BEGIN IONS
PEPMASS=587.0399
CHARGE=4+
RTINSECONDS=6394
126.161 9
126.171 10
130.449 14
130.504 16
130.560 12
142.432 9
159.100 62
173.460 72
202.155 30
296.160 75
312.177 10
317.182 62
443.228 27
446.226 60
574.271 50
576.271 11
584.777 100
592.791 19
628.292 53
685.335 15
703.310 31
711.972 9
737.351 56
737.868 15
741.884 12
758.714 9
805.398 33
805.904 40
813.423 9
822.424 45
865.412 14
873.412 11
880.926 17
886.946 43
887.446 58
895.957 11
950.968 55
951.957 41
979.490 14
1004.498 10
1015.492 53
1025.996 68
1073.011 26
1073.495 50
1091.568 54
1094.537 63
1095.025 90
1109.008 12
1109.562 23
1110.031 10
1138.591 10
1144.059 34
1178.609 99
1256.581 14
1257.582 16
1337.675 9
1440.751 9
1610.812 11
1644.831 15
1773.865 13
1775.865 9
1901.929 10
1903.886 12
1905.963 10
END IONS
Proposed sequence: LADEQYQLLSSAHAVEMFHR
Confidence: 0.99
Runners-up: none close
Modifications: none
Molecular formula: C103H157N29O32S
Mass error: +1.5 ppm
Matched intensity: 67%
Bond coverage: 13 of 19
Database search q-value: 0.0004
Species: Mus musculus
Order not fixed by the main ion series: L1-A2, Q5-Y6, S11-H13, A14-V15
Matched peaks: 159.100 z1, 202.155 c2, 296.160 z2, 312.177 y2, 317.182 c3, 443.228 z3, 446.226 c4, 574.271 z4, 584.777 z10++, 628.292 z11++, 703.310 z5, 737.351 c6, 805.398 z14++, 805.904 z14++ M+1, 822.424 c15++, 865.412 c7, 873.412 z7, 886.946 c16++, 887.446 c16++ M+1, 950.968 z16++, 1015.492 z17++, 1025.996 c18++, 1073.011 z18++, 1091.568 c9, 1094.537 c19++, 1178.609 c10, 1256.581 z11+H, 1257.582 z11+H M+1, 1610.812 z14+H, 1901.929 z16+H

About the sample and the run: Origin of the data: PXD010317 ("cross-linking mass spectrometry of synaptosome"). Sample species: Mus musculus. Experimental condition: run type: fraction series; strain: C57BL/6; material: cerebellum; extract: synaptosome fraction; treatment: DSSO cross-linking; fraction: SCX fraction 17. The peptides result from digestion with trypsin. How were the spectra acquired? On LTQ Orbitrap Elite, using ETD.